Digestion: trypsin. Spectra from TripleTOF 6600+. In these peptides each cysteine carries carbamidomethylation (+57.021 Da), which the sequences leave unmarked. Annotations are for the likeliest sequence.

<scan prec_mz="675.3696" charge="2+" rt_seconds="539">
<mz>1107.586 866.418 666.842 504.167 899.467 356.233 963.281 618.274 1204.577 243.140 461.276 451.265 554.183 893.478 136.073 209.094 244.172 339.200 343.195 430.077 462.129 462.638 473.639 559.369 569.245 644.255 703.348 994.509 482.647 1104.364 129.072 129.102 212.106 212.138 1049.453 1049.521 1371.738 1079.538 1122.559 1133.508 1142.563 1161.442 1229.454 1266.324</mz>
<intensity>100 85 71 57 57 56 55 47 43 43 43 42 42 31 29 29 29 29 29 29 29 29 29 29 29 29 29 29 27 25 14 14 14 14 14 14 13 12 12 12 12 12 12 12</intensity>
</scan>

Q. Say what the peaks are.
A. 339.20 [b3-17], 356.23 [b3], 451.27 [y3], 703.35 [y5], 866.42 [y6], 899.47 [b7], 994.51 [y7], 1107.59 [y8]

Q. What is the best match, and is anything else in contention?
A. NKLKYHDYLR
How sure: very high, 99%

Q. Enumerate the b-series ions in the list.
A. b3 and b7.

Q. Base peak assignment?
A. m/z 1107.586 is labelled y8, which refers to the last 8 residues (LKYHDYLR), charge 1+.